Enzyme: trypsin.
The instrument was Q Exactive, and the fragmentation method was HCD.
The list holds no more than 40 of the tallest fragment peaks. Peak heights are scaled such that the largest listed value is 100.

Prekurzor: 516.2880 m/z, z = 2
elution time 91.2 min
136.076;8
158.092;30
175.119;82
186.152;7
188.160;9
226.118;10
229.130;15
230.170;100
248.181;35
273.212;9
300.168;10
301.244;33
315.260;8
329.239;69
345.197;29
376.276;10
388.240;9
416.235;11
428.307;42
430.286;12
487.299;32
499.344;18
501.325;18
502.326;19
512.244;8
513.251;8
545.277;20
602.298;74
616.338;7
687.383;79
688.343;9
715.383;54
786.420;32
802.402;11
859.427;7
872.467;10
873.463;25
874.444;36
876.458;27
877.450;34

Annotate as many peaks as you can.
175.119: y1 | 487.299: y5 | 616.338: y6 | 687.383: y7 | 345.197: b1 | 416.235: b2 | 545.277: b3 | 602.298: b4 | 715.383: b5 | 786.420: b6 | 158.092: y1-NH3 | 229.130: y2-NH3 | 300.168: y3-NH3 | 388.240: a2 | 230.170: tag ion

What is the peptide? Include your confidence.
[+229.1629]-DAEGLAAR
Conf.: confident, 99%

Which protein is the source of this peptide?
Integrator complex subunit 4 (INTS4, Q96HW7), residues 187 to 194.

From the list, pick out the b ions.
b1, b2, b3, b4, b5 and b6.